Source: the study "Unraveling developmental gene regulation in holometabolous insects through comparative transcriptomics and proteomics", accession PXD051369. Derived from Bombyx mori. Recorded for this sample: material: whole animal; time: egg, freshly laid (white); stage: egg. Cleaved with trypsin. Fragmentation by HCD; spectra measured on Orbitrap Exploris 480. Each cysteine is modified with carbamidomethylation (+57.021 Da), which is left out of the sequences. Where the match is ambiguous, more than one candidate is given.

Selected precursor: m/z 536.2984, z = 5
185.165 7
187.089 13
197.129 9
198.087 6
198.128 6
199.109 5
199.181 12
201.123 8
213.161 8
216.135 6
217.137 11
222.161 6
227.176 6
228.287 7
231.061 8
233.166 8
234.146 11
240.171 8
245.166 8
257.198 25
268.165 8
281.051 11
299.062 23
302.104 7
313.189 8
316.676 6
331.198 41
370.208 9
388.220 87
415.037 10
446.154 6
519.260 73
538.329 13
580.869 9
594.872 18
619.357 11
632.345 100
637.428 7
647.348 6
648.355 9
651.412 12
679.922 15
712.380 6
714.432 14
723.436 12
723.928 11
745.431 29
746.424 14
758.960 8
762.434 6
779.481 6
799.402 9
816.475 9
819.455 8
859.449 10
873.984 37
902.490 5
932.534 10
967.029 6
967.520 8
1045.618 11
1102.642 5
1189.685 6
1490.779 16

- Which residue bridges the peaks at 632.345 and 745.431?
  The peaks are 113.086 apart, matching leucine or isoleucine (L/I) with residue mass 113.084.

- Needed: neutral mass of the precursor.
  Computed: 2676.456 Da. Method: (m/z − 1.00728) × 5.

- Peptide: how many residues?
  A total of 25 residues.

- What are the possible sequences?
  KKPVALLMHGLLGSADDWLLMGPSK, 99%

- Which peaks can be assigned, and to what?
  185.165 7 unknown
187.089 13 unknown
197.129 9 int(PV)
198.087 6 unknown
198.128 6 unknown
199.109 5 unknown
199.181 12 int(LL-CO)
201.123 8 unknown
213.161 8 unknown
216.135 6 y2-H2O
217.137 11 unknown
222.161 6 unknown
227.176 6 int(LL)
228.287 7 unknown
231.061 8 int(DD)
233.166 8 unknown
234.146 11 y2
240.171 8 b2-NH3
245.166 8 unknown
257.198 25 b2
268.165 8 int(PVA)
281.051 11 unknown
299.062 23 unknown
302.104 7 unknown
313.189 8 y3-H2O
316.676 6 y6++
331.198 41 y3
370.208 9 y4-H2O
388.220 87 y4
415.037 10 unknown
446.154 6 unknown
519.260 73 y5
538.329 13 b10++
580.869 9 unknown
594.872 18 b11++
619.357 11 unknown
632.345 100 y6
637.428 7 unknown
647.348 6 unknown
648.355 9 unknown
651.412 12 b12++
679.922 15 b13++
712.380 6 unknown
714.432 14 b14-H2O++
723.436 12 b14++
723.928 11 unknown
745.431 29 y7
746.424 14 unknown
758.960 8 b15++
762.434 6 unknown
779.481 6 unknown
799.402 9 unknown
816.475 9 b16++
819.455 8 unknown
859.449 10 unknown
873.984 37 b17++
902.490 5 unknown
932.534 10 unknown
967.029 6 b18++
967.520 8 unknown
1045.618 11 unknown
1102.642 5 unknown
1189.685 6 unknown
1490.779 16 unknown